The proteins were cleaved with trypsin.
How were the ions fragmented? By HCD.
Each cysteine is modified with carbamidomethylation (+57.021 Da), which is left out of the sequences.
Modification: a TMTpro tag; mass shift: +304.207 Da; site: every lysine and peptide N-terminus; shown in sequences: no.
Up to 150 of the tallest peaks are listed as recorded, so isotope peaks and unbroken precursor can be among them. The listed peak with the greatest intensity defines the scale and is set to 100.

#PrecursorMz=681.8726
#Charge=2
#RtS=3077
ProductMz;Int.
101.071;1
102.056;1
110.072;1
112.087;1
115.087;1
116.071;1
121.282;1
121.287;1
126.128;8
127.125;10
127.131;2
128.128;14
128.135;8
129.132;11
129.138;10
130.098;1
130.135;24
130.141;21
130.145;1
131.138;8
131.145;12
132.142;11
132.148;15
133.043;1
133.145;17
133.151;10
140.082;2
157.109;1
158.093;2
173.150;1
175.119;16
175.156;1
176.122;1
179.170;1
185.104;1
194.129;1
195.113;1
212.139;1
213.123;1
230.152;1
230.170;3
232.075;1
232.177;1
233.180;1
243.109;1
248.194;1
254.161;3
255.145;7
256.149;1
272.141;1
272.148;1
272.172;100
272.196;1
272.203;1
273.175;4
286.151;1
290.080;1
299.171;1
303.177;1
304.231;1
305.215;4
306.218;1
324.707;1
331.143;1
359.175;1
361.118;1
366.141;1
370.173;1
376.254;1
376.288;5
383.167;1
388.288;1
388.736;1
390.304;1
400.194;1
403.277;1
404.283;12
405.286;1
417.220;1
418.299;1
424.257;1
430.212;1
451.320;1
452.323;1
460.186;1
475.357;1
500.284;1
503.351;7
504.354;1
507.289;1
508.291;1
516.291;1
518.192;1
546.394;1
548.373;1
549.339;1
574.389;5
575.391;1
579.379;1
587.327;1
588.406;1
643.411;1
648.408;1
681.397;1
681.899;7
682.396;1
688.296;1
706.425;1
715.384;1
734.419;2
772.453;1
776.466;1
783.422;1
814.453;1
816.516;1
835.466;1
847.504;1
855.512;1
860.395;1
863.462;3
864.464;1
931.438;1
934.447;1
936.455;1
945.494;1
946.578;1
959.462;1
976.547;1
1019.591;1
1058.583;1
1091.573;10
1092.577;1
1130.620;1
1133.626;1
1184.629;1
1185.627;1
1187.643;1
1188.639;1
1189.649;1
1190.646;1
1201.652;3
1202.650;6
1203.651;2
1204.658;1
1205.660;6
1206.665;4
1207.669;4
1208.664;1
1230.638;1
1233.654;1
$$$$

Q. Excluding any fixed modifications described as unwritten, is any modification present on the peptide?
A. Modifications to report: none.

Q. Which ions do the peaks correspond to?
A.
- immonium E, 102.056
- immonium R-17, 112.087
- tag reporter, 126.128
- tag reporter, 127.125
- tag reporter, 127.131
- tag reporter, 128.128
- tag reporter, 128.135
- tag reporter, 129.132
- tag reporter, 129.138
- tag reporter, 130.135
- tag reporter, 130.141
- tag reporter, 130.145
- tag reporter, 131.138
- tag reporter, 131.145
- tag reporter, 132.142
- tag reporter, 132.148
- immonium C(cam), 133.043
- tag reporter, 133.145
- tag reporter, 133.151
- y1-18, 157.109
- y1-17, 158.093
- y1, 175.119
- y1 M+1, 176.122
- int(AC), 232.075
- y2-18, 254.161
- y2-17, 255.145
- y2-17 M+1, 256.149
- y2, 272.172
- y2 M+1, 273.175
- int(CE), 290.080
- tag ion, 305.215
- tag ion M+1, 306.218
- int(VAC), 331.143
- int(ACE), 361.118
- y3-17, 370.173
- a1, 376.288
- b1, 404.283
- b1 M+1, 405.286
- int(VACE), 460.186
- a2, 475.357
- y4, 500.284
- b2, 503.351
- b2 M+1, 504.354
- int(CELD), 518.192
- a3, 546.394
- b3, 574.389
- b3 M+1, 575.391
- a4, 706.425
- b4, 734.419
- a5, 835.466
- y7, 860.395
- b5, 863.462
- b5 M+1, 864.464
- y8, 959.462
- b6, 976.547
- b7, 1091.573
- b7 M+1, 1092.577

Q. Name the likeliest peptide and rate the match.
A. VVACELDPR - near certain, 99%
Likely interfering peptide: LMVQAVNQR [z=2] - y2 303.177, y3 417.220, y4 516.291, b2 549.339, y5 587.327, b3 648.408, y6 715.384, b4 776.466, y7 814.453, b5 847.504, y8 945.494, b6 946.578